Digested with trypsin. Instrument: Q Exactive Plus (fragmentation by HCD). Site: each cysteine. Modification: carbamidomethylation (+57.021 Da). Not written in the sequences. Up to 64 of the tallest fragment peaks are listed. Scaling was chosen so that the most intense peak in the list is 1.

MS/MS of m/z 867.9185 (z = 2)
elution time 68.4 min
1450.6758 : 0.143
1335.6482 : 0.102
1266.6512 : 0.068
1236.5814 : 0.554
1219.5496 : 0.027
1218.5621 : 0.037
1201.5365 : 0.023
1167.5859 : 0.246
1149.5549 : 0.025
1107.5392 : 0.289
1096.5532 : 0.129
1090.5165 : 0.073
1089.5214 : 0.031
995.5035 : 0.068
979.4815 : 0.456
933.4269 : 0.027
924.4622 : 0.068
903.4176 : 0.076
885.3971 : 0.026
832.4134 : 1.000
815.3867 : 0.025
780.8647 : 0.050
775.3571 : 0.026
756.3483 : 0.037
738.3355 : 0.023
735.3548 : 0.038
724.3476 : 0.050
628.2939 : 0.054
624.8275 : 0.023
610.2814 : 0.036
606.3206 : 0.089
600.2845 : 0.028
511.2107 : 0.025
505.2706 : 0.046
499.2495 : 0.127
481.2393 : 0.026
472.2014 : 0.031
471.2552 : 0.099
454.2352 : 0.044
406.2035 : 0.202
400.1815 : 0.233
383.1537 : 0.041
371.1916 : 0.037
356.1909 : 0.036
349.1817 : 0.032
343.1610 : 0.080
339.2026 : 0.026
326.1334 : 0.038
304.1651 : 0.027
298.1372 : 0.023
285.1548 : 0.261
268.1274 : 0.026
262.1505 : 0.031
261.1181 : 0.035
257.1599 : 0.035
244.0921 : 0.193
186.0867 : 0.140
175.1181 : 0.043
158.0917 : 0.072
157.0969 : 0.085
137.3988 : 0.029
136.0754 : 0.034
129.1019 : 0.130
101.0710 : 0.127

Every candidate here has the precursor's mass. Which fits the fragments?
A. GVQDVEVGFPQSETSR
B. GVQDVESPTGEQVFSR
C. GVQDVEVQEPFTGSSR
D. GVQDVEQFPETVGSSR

D. b and y ions that find a matching peak: 11 for A, 11 for B, 13 for C and 20 for D.

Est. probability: 99%
Annotation:
- 175.1181: y1 +R
- 262.1505: y2 +S
- 349.1817: y3 +S
- 406.2035: y4 +G
- 505.2706: y5 +V
- 606.3206: y6 +T
- 735.3548: y7 +E
- 832.4134: y8 +P
- 979.4815: y9 +F
- 1107.5392: y10 +Q
- 1236.5814: y11 +E
- 1335.6482: y12 +V
- 1450.6758: y13 +D
- 157.0969: b2 +GV
- 285.1548: b3 +Q
- 400.1815: b4 +D
- 499.2495: b5 +V
- 628.2939: b6 +E
- 756.3483: b7 +Q
- 903.4176: b8 +F
- 158.0917: y1-17
- 815.3867: y8-17
- 1089.5214: y10-18
- 1090.5165: y10-17
- 1218.5621: y11-18
- 1219.5496: y11-17
- 780.8647: y14-18^2+
- 268.1274: b3-17
- 383.1537: b4-17
- 481.2393: b5-18
- 610.2814: b6-18
- 738.3355: b7-18
- 129.1019: a2
- 257.1599: a3
- 471.2552: a5
- 244.0921: internal-QD
- 343.1610: internal-VQD
- 472.2014: internal-QDVE
- 101.0710: imm(Q)